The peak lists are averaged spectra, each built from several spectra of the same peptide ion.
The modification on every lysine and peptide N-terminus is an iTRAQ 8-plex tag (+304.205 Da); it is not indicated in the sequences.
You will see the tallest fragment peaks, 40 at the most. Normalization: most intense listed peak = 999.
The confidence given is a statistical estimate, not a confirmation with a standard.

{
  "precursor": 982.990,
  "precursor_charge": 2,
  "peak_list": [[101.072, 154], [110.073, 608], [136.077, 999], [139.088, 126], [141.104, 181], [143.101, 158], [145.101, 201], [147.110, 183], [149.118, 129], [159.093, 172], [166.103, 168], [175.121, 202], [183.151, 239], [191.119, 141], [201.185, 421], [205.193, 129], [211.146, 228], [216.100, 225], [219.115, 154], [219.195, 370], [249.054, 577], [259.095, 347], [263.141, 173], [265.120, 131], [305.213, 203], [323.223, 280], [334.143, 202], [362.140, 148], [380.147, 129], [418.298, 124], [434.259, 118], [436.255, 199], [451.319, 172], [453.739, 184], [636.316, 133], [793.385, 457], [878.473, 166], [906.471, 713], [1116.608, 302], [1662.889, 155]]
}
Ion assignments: 436.255 b1 +M | 793.385 b4 +NEN | 906.471 b5 +L | 1116.608 b7 +PL | 265.120 y2-H2O | 380.147 y3-NH3 | 878.473 a5 | 136.077 imm(Y) | 305.213 intact tag
Suggested sequence: MNENLPLYAFANTY - good
Explained intensity: 33%
Bonds covered: 4 of 13
Protein: Inducible lysine decarboxylase (cadA, P0A9H3)

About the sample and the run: Sampled organism(s): Escherichia coli. The experiment used HCD for fragmentation.